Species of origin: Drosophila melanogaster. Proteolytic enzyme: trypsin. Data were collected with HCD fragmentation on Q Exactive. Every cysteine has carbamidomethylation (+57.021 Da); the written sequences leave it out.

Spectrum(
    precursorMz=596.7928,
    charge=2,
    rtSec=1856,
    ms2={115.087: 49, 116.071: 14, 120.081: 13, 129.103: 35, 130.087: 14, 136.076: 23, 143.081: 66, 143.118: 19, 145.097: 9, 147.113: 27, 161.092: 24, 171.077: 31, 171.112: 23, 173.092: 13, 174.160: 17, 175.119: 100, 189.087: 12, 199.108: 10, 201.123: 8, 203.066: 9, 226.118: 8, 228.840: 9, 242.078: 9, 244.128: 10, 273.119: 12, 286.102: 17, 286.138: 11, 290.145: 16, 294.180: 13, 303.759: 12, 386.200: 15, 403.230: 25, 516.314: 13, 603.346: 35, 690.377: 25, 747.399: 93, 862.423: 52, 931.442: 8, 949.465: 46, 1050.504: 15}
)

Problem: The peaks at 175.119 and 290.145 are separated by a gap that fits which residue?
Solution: The difference is 115.026, which corresponds to aspartate (D), residue mass 115.027.

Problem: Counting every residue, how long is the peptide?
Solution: Residue count: 12.

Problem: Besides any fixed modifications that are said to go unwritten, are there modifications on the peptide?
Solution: Nope.

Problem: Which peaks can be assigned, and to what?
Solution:
  115.087 a2+
  143.081 b2+
  145.097 int. AT-CO
  161.092 int. TS-CO
  171.077 int. TS-H2O
  173.092 int. AT
  175.119 y1+
  189.087 int. TS
  201.123 int. SI
  203.066 int. SD
  226.118 b3-H2O+
  244.128 b3+
  273.119 y2-NH3+
  290.145 y2+
  386.200 y3-NH3+
  403.230 y3+
  516.314 y4+
  603.346 y5+
  690.377 y6+
  747.399 y7+
  862.423 y8+
  931.442 y9-H2O+
  949.465 y9+
  1050.504 y10+

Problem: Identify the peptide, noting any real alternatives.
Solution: AATSDGSSILDR - 99%

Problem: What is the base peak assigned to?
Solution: The ion y1+ gives the peak at m/z 175.119; it corresponds to the last residue (R), charge 1+.

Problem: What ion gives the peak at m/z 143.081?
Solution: The identity of the m/z 143.081 peak is b2+: the first 2 residues (AA), charge 1+.